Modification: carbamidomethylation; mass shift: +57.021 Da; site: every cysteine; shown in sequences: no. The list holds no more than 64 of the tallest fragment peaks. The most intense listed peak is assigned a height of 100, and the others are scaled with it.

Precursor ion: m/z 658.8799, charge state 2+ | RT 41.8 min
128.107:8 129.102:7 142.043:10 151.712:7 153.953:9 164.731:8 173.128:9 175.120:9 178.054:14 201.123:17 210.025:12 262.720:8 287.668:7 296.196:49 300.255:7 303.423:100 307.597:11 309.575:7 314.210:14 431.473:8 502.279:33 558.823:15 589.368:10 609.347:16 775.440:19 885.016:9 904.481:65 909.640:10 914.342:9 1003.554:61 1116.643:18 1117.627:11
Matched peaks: 175.120 (y1), 589.368 (y5), 775.440 (y7), 904.481 (y8), 1003.554 (y9), 502.279 (y9 2+), 1116.643 (y10), 558.823 (y10 2+), 609.347 (y11 2+), 201.123 (b2), 314.210 (b3), 296.196 (b3-H2O), 173.128 (a2)
Assignment: VTIVEDAAKSKR 0.99
Molecular formula: C56H101N17O19
Theoretical neutral mass: 1315.7460 Da
Precursor mass error: -0.5 ppm
Explained intensity: 56%
Bonds covered: 7 of 11
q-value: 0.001
From protein: Exosome complex component RRP40 (Dvir\GJ22758, B4LVK2)
Organism: Drosophila virilis
Measured neutral mass: 1315.745 Da

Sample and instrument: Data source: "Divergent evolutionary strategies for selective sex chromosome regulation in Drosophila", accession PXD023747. Material from Drosophila virilis was analysed. Sample conditions: treatment: FLAG-only control pull-down; extract: anti-FLAG affinity purification, on-bead tryptic digest. The digestion used trypsin. Instrument = Q Exactive HF; fragmentation = HCD.